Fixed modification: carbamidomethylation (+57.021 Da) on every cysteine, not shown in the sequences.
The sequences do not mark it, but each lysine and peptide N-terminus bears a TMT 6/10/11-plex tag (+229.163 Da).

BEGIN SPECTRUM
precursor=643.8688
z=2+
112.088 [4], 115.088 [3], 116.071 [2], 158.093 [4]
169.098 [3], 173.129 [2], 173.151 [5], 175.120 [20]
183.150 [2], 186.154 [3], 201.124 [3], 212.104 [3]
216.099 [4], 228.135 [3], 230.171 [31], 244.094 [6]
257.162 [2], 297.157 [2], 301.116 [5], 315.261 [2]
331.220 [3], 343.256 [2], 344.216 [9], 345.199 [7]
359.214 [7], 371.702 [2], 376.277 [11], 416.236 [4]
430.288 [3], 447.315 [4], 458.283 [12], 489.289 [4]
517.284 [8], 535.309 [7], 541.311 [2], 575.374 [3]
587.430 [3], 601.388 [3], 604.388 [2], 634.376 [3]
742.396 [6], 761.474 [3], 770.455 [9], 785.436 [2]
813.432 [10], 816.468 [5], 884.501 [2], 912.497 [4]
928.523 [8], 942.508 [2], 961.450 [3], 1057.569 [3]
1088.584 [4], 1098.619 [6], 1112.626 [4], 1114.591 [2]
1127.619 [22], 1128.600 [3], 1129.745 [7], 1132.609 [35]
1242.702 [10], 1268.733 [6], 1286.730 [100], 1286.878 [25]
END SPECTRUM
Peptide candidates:
* EGTPAGTVAVR, tentative
* EGTPAGAVTVR, speculative
Observed mass: 1285.723 Da
Annotation (top candidate):
- 1286.730: parent
- 230.171: cleaved tag
- 175.120: y1
- 770.455: y8
- 517.284: b3
- 928.523: y10
- 359.214: b1
- 742.396: b6
- 489.289: a3
- 158.093: y1-NH3
- 1112.626: b10
- 416.236: b2
- 112.088: R-NH3 immonium
- 331.220: a1
- 942.508: b8
- 257.162: y2-NH3

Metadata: The sample originates from Cupriavidus necator H16. Protease for the digest: trypsin. Run on Q Exactive. Fragment peaks have been charge-reduced to 1+ wherever their charge could be determined.